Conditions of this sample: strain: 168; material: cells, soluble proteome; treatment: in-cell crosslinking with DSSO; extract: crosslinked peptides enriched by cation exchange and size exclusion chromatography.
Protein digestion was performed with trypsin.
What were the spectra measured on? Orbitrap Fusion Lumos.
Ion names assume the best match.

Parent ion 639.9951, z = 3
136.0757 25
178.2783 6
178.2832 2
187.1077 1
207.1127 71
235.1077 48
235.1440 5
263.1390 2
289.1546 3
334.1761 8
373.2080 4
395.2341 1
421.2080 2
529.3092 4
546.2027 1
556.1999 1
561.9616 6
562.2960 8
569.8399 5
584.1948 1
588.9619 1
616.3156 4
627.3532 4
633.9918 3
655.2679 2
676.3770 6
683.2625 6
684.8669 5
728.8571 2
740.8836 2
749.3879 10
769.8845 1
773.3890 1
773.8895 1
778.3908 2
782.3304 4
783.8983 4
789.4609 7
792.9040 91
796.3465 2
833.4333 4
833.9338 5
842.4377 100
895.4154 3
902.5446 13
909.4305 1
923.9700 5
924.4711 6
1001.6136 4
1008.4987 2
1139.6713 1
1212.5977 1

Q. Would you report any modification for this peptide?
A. None.

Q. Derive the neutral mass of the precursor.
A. Mass (neutral) 1916.963 Da, computed as (m/z − 1.00728) × 3.

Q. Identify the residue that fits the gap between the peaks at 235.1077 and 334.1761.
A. A difference of 99.0684 is observed; it matches valine (V), residue mass 99.0684.

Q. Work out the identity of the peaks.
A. 373.2080 y3 +PEK, 187.1077 y3(2+), 529.3092 y4 +R, 676.3770 y5 +F, 789.4609 y6 +L, 395.2341 y6(2+), 902.5446 y7 +L, 1001.6136 y8 +V, 569.8399 y9(2+) +H, 627.3532 y10(2+) +D, 684.8669 y11(2+) +D, 749.3879 y12(2+) +E, 792.9040 y13(2+) +S, 842.4377 y14(2+) +V, 561.9616 y14(3+), 923.9700 y15(2+) +Y, 616.3156 y15(3+), 235.1077 b2 +AY, 334.1761 b3 +V, 421.2080 b4 +S, 773.3890 b13(2+), 783.8983 y13-H2O(2+), 833.4333 y14-H2O(2+), 207.1127 a2, 633.9918 precursor-H2O(3+), 235.1440 int. YV-CO, 263.1390 int. YV, 136.0757 immonium Y, 562.2960 y14(3+) M+1, 773.8895 b13(2+) M+1, 833.9338 y14-H2O(2+) M+1, 924.4711 y15(2+) M+1

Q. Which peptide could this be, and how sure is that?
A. AYVSEDDHVLLFRPEK
Chance of being right: 99%